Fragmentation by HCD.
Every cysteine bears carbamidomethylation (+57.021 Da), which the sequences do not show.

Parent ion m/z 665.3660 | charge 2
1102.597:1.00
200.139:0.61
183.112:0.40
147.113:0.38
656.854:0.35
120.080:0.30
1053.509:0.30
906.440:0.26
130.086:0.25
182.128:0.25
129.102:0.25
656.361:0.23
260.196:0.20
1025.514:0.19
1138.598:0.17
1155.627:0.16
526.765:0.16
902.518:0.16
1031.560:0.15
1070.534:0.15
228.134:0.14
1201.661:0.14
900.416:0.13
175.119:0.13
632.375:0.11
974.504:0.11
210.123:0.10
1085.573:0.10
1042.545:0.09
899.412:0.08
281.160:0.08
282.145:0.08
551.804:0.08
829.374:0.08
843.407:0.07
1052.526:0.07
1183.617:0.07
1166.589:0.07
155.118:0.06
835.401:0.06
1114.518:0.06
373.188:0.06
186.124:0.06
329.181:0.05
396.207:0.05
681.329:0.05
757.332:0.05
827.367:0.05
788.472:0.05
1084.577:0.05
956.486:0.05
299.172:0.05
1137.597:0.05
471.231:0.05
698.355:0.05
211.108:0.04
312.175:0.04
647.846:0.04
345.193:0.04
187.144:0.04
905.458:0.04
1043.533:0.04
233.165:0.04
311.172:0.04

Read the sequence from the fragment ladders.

The neutral mass of the precursor (m/z 665.3660, 2+) is 1328.717 Da.

y series, C-terminal residue first, counted from water plus a proton (19.018):
y1 147.113: +128.095 = K
y2 260.196: +113.083 = L/I
y 632.375: +372.179 = an unresolved gap
y 788.472: +156.097 = R
y 902.518: +114.046 = N
y 1031.560: +129.042 = E
y 1102.597: +71.037 = A
y 1201.661: +99.064 = V
Last y ion to MH+: 128.06 = Q

b series, N-terminal residue first, counted from a proton (1.007):
b2 228.134: +227.127 = tentatively A + R, or L/I + N, or Q + V, order unknown
b3 299.172: +71.038 = A
b 698.355: +399.183 = an unresolved gap
b 1070.534: +372.179 = an unresolved gap
b 1183.617: +113.083 = L/I
Final b -> MH+ less water: 128.10 = K

That gives QVAENR{372.179}LK; these steps do not settle the rest. Read L as L or I.

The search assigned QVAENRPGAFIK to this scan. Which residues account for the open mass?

PGAF weighs 372.180, for the gap of 372.179.
Whole peptide: calculated 1328.720 Da, measured 1328.717.

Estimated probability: 99%
Explained peaks: imm F at 120.080 | y(1)-H2O at 129.102 | y(1)-NH3 at 130.086 | y(1) at 147.113 | a(2) at 200.139 | b(2)-H2O at 210.123 | b(2)-NH3 at 211.108 | b(2) at 228.134 | y(2) at 260.196 | b(3)-H2O at 281.160 | b(3)-NH3 at 282.145 | b(3) at 299.172 | int PGAF at 373.188 | int AENR at 471.231 | b(10)-H2O++ at 526.765 | y(10)++ at 551.804 | y(6) at 632.375 | precursor-H2O++ at 656.361 | precursor-NH3++ at 656.854 | b(6)-NH3 at 681.329 | b(6) at 698.355 | y(7) at 788.472 | b(8)-NH3 at 835.401 | y(8) at 902.518 | b(9)-H2O at 905.458 | b(9)-NH3 at 906.440 | y(9) at 1031.560 | a(10) at 1042.545 | b(10)-H2O at 1052.526 | b(10)-NH3 at 1053.509 | b(10) at 1070.534 | y(10)-H2O at 1084.577 | y(10)-NH3 at 1085.573 | y(10) at 1102.597 | a(11) at 1155.627 | b(11)-NH3 at 1166.589 | b(11) at 1183.617 | y(11) at 1201.661